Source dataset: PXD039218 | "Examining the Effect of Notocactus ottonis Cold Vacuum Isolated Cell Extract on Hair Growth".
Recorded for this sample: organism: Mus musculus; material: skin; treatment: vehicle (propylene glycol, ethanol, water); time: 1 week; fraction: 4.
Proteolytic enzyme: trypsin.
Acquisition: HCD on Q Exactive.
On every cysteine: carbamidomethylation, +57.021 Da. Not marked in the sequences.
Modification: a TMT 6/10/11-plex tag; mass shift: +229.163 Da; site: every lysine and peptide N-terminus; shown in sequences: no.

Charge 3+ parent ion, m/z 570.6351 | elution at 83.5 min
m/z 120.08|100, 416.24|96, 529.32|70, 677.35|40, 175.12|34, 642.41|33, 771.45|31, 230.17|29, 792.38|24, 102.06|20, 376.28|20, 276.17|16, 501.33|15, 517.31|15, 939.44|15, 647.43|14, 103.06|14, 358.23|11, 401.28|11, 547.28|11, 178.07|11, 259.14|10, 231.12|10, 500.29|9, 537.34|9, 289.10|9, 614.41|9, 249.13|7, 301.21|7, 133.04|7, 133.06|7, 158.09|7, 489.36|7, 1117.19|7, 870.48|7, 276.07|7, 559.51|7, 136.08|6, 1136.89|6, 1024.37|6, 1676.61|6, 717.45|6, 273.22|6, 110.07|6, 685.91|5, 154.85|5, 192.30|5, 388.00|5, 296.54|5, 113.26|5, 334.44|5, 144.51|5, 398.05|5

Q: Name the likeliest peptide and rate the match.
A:
  ADLLEFDCQLTR (high, 99%)

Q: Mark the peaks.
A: 120.08 immonium F | 416.24 b2 | 529.32 b3 | 677.35 y5 | 175.12 y1 | 642.41 b4 | 771.45 b5 | 230.17 intact tag | 792.38 y6 | 102.06 immonium E | 276.17 y2 | 501.33 a3 | 517.31 y4 | 939.44 y7 | 259.14 y2-17 | 500.29 y4-17 | 289.10 internal CQ | 614.41 a4 | 301.21 b1 | 133.04 immonium C(cam) | 158.09 y1-17 | 276.07 internal DC | 273.22 a1

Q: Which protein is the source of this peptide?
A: Lysophospholipase D GDPD3 (Gdpd3, Q99LY2, Mus musculus), residues 67 to 78.

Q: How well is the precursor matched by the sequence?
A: Calculation gives m/z 570.6292, hence an error of +10.4 ppm.